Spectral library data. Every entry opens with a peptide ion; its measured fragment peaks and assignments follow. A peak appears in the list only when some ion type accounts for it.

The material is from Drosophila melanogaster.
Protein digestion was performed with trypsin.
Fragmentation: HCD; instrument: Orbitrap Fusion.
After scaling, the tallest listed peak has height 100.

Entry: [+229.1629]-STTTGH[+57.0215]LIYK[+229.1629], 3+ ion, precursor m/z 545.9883
(110.071 55) [Imm-H]
(136.075 59) [Imm-Y]
(224.114 12) [internal GH[+57.0215]-CO]
(230.169 50) [cleaved tag]
(252.109 7) [internal GH[+57.0215]]
(317.202 5) [b1]
(376.275 38) [y1]
(418.250 8) [b2]
(436.227 74) [b6^2+]
(492.768 13) [b7^2+]
(519.297 15) [b3]
(539.339 63) [y2]
(592.349 9) [a4]
(602.334 14) [b4-H2O]
(620.345 22) [b4]
(649.369 8) [a5]
(652.422 49) [y3]
(659.354 12) [b5-H2O]
(677.366 100) [b5]
(765.506 29) [y4]
(1016.607 5) [y6]
Certainty: 0.90

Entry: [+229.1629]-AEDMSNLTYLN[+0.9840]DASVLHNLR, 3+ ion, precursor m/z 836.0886
(110.071 60) [Imm-H]
(136.075 100) [Imm-Y]
(175.118 41) [y1]
(230.169 28) [cleaved tag]
(402.245 12) [y3]
(539.304 15) [y4]
(545.276 37) [b3]
(652.389 16) [y5]
(676.316 25) [b4]
(745.337 15) [b5-H2O]
(763.349 25) [b5]
(806.428 22) [y14-H2O^2+]
(838.489 11) [y7]
(859.383 9) [b6-H2O]
(877.392 59) [b6]
(909.525 18) [y8]
(990.475 10) [b7]
(1024.557 11) [y9]
(1073.509 10) [b8-H2O]
(1139.578 15) [y10]
(1140.585 18) [y10 isotope]
(1252.663 15) [y11]
(1415.723 9) [y12]
(1416.730 11) [y12 isotope]
Certainty: 0.99

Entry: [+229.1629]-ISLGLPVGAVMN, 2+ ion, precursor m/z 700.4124
(133.061 19) [y1]
(169.133 14) [internal PV-CO]
(183.112 2) [internal SL-H2O]
(197.128 8) [internal PV]
(201.123 2) [internal SL]
(203.121 6) [internal VM-CO]
(228.134 4) [internal VGA]
(230.169 7) [cleaved tag]
(231.116 2) [internal VM]
(247.075 5) [y2-NH3]
(254.149 27) [internal PVG]
(264.101 12) [y2]
(315.258 4) [a1]
(325.187 8) [internal PVGA]
(343.253 9) [b1]
(424.255 2) [internal PVGAV]
(430.286 6) [b2]
(515.376 2) [a3]
(525.359 1) [b3-H2O]
(543.370 8) [b3]
(600.391 49) [b4]
(685.480 18) [a5]
(695.463 2) [b5-H2O]
(713.475 100) [b5]
(810.527 2) [b6]
(881.601 2) [a7]
(909.597 6) [b7]
(966.618 17) [b8]
(1009.659 5) [a9]
(1037.654 12) [b9]
(1136.720 2) [b10]
Certainty: 0.99